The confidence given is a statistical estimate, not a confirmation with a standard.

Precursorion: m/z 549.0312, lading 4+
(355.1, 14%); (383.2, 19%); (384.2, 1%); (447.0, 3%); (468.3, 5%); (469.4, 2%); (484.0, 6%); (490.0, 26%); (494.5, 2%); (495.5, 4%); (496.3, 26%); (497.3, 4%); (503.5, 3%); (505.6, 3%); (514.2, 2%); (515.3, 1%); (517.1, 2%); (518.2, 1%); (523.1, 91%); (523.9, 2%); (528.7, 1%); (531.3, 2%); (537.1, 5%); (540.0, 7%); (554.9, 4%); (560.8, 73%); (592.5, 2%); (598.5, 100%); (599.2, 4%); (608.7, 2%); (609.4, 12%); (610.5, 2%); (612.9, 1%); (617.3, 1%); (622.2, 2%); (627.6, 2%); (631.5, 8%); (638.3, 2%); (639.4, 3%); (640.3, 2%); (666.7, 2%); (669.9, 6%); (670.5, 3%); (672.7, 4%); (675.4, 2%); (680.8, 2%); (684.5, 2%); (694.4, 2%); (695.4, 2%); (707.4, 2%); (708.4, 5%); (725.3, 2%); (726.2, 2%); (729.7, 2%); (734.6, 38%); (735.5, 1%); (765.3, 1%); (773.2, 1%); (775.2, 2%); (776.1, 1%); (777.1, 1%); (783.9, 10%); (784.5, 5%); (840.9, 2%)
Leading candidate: EGDVLLVENTRYEDLDGKK - 99%
Mods: none; Intensity explained: 75%; Cleavages seen: 5 of 18; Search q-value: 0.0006; From protein: Phosphoglycerate kinase (pgk, A6QF82); Position in protein: 109-127; Species: Staphylococcus aureus
Peak assignments: 734.6 is y12^2 | 490.0 is y12^3 | 783.9 is y13^2 +V | 523.1 is y13^3 | 560.8 is y14^3 +L | 598.5 is y15^3 +L | 631.5 is y16^3 +V | 383.2 is b4-18 | 496.3 is b5-18 | 609.4 is b6-18 | 708.4 is b7-18 | 384.2 is b4-18 13C | 497.3 is b5-18 13C | 610.5 is b6-18 13C

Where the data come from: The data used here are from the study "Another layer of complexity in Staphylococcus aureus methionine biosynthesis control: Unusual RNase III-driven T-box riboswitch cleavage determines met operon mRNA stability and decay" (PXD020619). Derived from Staphylococcus aureus subsp. aureus str. Newman. Protein cleavage by trypsin. Fragment ions were generated by CID. Low-resolution MS/MS; allow 0.5 m/z on fragment masses.